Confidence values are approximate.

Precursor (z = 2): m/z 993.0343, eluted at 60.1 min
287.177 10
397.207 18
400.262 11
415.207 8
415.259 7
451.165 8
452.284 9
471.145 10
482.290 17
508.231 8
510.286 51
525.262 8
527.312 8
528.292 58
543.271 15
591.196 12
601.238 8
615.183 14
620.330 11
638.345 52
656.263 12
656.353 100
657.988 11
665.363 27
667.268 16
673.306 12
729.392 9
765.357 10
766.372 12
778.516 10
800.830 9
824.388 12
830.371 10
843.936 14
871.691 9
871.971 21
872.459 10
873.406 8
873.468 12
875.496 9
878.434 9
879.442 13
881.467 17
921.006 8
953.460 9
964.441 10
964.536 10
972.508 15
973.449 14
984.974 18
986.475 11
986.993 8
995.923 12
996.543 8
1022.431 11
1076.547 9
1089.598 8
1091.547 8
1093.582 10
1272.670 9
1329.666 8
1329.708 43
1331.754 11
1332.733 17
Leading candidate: ELTALQPQLILTSEETAK, probable, 90%
Calculated monoisotopic mass: 1984.0728 Da
Cleavages seen: 7 of 17
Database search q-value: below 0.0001
Order taken from the database: E1-L2, T3-A4, P7-Q8, T12-K18
Assigned peaks: 397.21 (b4-H2O); 415.21 (b4); 452.28 (internal PQLI); 510.29 (b5-H2O); 528.29 (b5); 638.35 (b6-H2O); 656.35 (b6); 665.36 (y12^2+); 729.39 (y13^2+); 765.36 (y7); 871.97 (y16^2+); 878.43 (y8); 881.47 (b8); 1329.71 (y12)

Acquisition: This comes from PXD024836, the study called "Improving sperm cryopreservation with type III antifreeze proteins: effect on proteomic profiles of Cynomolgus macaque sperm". Conditions of this sample: organism: Macaca fascicularis; material: sperm. The proteins underwent trypsin digestion. Instrument for these spectra: timsTOF Pro.